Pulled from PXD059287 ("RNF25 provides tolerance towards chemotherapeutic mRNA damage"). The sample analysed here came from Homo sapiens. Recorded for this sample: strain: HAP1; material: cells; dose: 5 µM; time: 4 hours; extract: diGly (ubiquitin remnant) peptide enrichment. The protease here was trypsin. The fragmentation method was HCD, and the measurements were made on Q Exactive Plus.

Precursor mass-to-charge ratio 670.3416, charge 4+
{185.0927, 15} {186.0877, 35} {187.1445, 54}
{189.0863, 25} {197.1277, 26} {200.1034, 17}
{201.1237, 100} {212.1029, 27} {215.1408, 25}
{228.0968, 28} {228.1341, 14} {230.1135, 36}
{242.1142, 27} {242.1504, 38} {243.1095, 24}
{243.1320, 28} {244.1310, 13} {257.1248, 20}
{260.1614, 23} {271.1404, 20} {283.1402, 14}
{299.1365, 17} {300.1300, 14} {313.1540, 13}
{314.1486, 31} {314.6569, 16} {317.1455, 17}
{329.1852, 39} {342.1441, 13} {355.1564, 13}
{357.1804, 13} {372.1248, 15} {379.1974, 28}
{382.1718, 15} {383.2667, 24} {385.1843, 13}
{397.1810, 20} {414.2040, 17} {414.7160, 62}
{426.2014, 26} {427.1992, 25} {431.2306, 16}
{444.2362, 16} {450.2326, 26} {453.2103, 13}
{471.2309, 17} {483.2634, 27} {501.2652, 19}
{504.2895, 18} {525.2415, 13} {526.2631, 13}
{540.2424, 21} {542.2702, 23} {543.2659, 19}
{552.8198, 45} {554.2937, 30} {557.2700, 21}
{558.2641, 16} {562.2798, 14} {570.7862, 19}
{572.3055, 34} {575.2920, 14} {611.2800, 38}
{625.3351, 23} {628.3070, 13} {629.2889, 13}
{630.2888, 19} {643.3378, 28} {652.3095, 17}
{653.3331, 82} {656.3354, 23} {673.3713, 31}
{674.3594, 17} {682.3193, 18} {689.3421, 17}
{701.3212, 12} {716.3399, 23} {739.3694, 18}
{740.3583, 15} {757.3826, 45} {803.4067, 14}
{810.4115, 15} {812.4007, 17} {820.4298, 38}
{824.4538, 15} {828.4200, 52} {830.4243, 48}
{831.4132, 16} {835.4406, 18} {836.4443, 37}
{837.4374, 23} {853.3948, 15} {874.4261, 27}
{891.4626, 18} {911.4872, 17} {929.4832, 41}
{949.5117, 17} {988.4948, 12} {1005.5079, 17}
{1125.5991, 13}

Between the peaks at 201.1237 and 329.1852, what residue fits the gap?
Taking the difference yields 128.0615, in agreement with glutamine (Q), residue mass 128.0586.

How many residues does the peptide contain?
It has 27 residues.

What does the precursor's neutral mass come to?
2677.337 Da, where the mass equals 4 times (m/z − 1.00728).

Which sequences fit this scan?
TVQTAAANAASTAASSAAQNAFK(+114.04)GNQI (prob. 0.90)

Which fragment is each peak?
y2 260.1614, y4 431.2306, y5 673.3713, y6 820.4298, y7 891.4626, y8 1005.5079, b2 201.1237, b3 329.1852, b5 501.2652, b6 572.3055, b7 643.3378, b8 757.3826, b9 828.4200, y2-H2O 242.1504, y2-NH3 243.1320, y3-NH3 357.1804, y4-NH3 414.2040, y5-NH3 656.3354, y6-NH3 803.4067, y7-NH3 874.4261, y8-NH3 988.4948, y13-H2O(2+) 716.3399, b5-H2O 483.2634, b6-H2O 554.2937, b7-H2O 625.3351, b8-H2O 739.3694, b8-NH3 740.3583, b9-H2O 810.4115, int. AAS-H2O 212.1029, int. AAS 230.1135, int. TAA 244.1310, int. AAN 257.1248, int. AAQ 271.1404, int. GNQ 300.1300, int. AASS 317.1455, int. AAQN 385.1843, int. K(+114.04)GNQ 542.2702, int. NAFK(+114.04) 575.2920

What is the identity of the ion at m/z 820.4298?
m/z: 820.4298 | Ion: y6 | Description: the last 6 residues (FKGNQI), charge 1+

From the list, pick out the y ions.
y2, y4, y5, y6, y7 and y8.

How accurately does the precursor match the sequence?
The theoretical m/z is 670.3337, which gives an error of +11.8 ppm.

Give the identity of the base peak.
That peak, m/z 201.1237, is b2: the first 2 residues (TV), charge 1+.